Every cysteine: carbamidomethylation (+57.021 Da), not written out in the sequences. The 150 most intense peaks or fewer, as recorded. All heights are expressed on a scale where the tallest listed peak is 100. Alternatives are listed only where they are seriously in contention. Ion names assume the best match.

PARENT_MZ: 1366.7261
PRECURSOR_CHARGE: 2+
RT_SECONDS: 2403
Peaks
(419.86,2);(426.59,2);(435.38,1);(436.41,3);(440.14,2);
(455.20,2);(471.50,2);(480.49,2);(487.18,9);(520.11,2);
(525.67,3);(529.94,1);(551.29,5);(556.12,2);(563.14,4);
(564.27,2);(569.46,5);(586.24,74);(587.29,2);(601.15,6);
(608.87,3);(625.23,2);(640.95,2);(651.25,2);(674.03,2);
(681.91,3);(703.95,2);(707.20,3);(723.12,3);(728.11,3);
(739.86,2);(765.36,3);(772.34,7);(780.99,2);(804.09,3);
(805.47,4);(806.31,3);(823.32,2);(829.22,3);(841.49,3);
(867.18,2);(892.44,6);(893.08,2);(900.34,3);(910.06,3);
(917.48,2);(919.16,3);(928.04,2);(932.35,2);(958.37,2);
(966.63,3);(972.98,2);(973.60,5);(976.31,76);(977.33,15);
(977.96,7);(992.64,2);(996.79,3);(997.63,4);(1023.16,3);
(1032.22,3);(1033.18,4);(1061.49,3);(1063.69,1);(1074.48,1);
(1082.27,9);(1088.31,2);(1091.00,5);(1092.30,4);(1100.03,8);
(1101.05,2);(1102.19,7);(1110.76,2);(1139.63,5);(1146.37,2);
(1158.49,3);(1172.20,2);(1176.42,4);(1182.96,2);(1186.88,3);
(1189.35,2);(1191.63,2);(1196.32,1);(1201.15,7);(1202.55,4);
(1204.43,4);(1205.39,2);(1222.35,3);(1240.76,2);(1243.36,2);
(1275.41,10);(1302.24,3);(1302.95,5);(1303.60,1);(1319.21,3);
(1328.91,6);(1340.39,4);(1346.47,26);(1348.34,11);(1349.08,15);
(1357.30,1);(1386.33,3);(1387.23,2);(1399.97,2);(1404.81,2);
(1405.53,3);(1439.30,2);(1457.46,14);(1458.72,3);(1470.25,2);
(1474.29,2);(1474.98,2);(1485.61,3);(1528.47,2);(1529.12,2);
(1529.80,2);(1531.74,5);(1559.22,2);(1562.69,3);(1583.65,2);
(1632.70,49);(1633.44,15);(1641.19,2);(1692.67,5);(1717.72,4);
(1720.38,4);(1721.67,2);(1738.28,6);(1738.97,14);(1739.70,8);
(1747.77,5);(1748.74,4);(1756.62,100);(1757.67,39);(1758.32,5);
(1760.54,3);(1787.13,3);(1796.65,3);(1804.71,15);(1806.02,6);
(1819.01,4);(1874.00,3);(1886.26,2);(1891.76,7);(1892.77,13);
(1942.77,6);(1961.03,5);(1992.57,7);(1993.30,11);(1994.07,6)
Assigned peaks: 1756.62 -> b18; 976.31 -> y9; 586.24 -> y5; 1632.70 -> y16; 1757.67 -> b18 M+1; 1346.47 -> y13; 977.33 -> y9 M+1; 1804.71 -> y18; 1738.97 -> b18-H2O; 1457.46 -> b15 or y14-NH3; 1275.41 -> y12; 1082.27 -> b11-H2O; 487.18 -> y4; 1739.70 -> b18-NH3; 1891.76 -> y19; 772.34 -> y7; 1942.77 -> b20-H2O; 1531.74 -> y15; 1961.03 -> b20; 1747.77 -> y17; 1748.74 -> y17 M+1; 1204.43 -> y11; 919.16 -> y8; 841.49 -> b8; 900.34 -> a9; 651.25 -> b6-H2O; 455.20 -> b4; 587.29 -> y5 M+1; 1205.39 -> y11 M+1
First choice: EIVILTATSGDTGKAALDGFADVPNTR
How sure: very likely
Modified residues: none
Error: +12.7 ppm
Matched intensity: 56%
Cleavages seen: 14 of 26
Protein match: Threonine synthase (C8U37_11926, A0A2T5IDU3)
Protein positions: 134-160

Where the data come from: This one is from Trichococcus patagoniensis. Recorded for this sample: strain: DSM 18806T; material: cells; treatment: growth at 30 °C; extract: French press lysate, in-gel tryptic digest; fraction: gel slice b. The protease used was trypsin. Instrument: LTQ Orbitrap; fragmentation: CID. Fragment tolerance: 0.5 m/z.